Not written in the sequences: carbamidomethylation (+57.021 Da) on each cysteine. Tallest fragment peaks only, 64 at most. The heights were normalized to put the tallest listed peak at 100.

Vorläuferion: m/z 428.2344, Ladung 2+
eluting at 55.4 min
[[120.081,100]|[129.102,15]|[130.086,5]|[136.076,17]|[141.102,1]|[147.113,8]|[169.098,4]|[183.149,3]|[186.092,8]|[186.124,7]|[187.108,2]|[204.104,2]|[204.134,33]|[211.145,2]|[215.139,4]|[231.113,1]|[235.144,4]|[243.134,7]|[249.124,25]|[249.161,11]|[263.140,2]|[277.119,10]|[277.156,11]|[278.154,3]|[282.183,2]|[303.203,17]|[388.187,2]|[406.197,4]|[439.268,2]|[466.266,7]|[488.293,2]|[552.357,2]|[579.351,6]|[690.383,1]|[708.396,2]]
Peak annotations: immonium F = 120.081; y1-H2O = 129.102; y1-NH3 = 130.086; immonium Y = 136.076; y1 = 147.113; y2-H2O = 186.124; y2-NH3 = 187.108; y2 = 204.134; int EL-CO = 215.139; int YV-CO = 235.144; int EL = 243.134; a2 = 249.124; int LY-CO = 249.161; int YV = 263.140; b2 = 277.119; int LY = 277.156; y3 = 303.203; int ELY-H2O = 388.187; int ELY = 406.197; y4 = 466.266; y5 = 579.351; y6-H2O = 690.383; y6 = 708.396
First choice: FELYVGK
ID confidence: 99%
Close rivals: none
Mods: none; Share of listed intensity explained: 91%; Bond coverage: 6 of 6; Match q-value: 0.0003; Protein: Flagellar filament outer layer protein FlaA, putative (TDE_1409, Q73MU8); Position in protein: 157-163; Observed mass: 854.454 Da; Residues the ladder does not order: none

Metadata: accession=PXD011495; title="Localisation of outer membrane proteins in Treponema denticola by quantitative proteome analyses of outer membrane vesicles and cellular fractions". The sample originates from Treponema denticola ATCC 35405. Experimental condition: strain: ATCC 35405. Cleavage enzyme: trypsin. Which instrument? Q Exactive.